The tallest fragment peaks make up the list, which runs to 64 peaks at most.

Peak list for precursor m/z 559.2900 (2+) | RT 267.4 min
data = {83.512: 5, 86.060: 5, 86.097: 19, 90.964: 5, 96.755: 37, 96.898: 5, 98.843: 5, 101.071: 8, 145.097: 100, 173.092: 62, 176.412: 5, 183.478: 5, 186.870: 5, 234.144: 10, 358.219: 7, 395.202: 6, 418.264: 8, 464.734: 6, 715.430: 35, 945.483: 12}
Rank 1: TADDPSLALSK [probable, 90%]
PTMs: none
Formula: C47H80N12O19
Monoisotopic mass: 1116.5663 Da
Mass error: -0.7 ppm
Matched intensity: 74%
Bond coverage: 4 of 10
Measured neutral mass: 1116.565 Da
Stretches of unproven order: T1-A2, P5-L7, A8-L9, S10-K11
Fragment ions:
86.10 imm. L/I
145.10 a2
173.09 b2
234.14 y2
358.22 y7++
418.26 y4
464.73 y9-NH3++
715.43 y7
945.48 y9

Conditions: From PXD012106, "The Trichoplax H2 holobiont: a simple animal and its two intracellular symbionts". The biological source of the sample is Trichoplax sp. H2. The digest was prepared with trypsin. Fragmentation was carried out by HCD, with Q Exactive as the instrument.